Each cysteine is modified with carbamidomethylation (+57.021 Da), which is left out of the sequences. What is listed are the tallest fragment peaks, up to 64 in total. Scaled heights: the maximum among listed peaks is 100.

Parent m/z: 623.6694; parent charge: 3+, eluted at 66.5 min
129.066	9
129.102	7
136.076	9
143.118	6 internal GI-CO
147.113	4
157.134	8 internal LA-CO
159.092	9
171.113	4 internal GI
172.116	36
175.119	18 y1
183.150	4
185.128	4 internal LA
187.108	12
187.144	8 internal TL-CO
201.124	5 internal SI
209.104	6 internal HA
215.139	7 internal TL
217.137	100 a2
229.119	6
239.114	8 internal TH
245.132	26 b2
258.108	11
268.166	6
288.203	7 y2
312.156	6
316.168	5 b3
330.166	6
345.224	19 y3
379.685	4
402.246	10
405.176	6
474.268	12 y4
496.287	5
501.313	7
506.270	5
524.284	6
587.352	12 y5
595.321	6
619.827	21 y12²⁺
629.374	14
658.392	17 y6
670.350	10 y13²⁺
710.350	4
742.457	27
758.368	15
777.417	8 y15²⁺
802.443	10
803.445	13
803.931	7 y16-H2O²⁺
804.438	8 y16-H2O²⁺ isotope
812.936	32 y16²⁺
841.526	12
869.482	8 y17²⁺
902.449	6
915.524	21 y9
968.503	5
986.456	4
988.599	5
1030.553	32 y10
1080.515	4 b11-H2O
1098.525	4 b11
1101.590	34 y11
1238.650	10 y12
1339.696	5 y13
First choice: MLATLTHADGSIAIEGIR [99%]
PTMs: none | Formula: C80H137N23O26S | Calculated monoisotopic mass: 1867.9826 Da | Cleavages seen: 15 of 17 | Protein match: Peptidase, M20 (Glutamate carboxypeptidase) family (MXAN_6011, Q1CZM7) | Residues: 236-253 | Organism: Myxococcus xanthus | Measured neutral mass: 1867.986 Da | Residues the ladder does not order: T4-L5, G10-S11

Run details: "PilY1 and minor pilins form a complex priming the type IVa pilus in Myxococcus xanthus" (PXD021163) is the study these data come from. The sample originates from Myxococcus xanthus DK 1622. Experimental condition: strain: DK1622 derivative. The protease here was trypsin. Instrument | Q Exactive.